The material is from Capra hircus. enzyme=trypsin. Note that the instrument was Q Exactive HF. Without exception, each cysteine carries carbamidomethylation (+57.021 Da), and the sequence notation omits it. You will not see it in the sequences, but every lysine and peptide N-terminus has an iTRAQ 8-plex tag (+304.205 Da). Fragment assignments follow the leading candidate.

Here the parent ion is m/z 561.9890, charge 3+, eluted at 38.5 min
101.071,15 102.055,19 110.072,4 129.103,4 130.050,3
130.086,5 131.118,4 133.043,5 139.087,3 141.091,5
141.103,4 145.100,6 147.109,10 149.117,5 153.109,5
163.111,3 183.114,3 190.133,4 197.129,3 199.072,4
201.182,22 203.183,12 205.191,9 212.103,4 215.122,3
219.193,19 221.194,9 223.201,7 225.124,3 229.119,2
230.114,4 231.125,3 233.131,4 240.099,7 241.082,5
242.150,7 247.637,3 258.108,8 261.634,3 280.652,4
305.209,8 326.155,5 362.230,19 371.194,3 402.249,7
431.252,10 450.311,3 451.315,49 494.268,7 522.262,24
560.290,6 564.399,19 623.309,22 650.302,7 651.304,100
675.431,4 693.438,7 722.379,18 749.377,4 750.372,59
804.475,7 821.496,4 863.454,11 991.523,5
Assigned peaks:
- imm(Q), 101.07
- imm(E), 102.06
- imm(C(cam)), 133.04
- internal EV, 229.12
- internal QE-CO, 230.11
- internal IQ, 242.15
- internal QE, 258.11
- intact tag, 305.21
- b1, 362.23
- y4-H2O^2+, 402.25
- y1, 451.32
- a2, 494.27
- b2, 522.26
- y2, 564.40
- a3, 623.31
- b3, 651.30
- y3-H2O, 675.43
- y3, 693.44
- a4, 722.38
- b4, 750.37
- y4-NH3, 804.48
- y4, 821.50
- b5, 863.45
- b6, 991.52
Assignment: GCEVIQEIK (near certain, 99%)
Mods: only the fixed ones
Calculated monoisotopic mass: 1682.9487 Da
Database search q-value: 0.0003
Order not fixed by the main ion series: none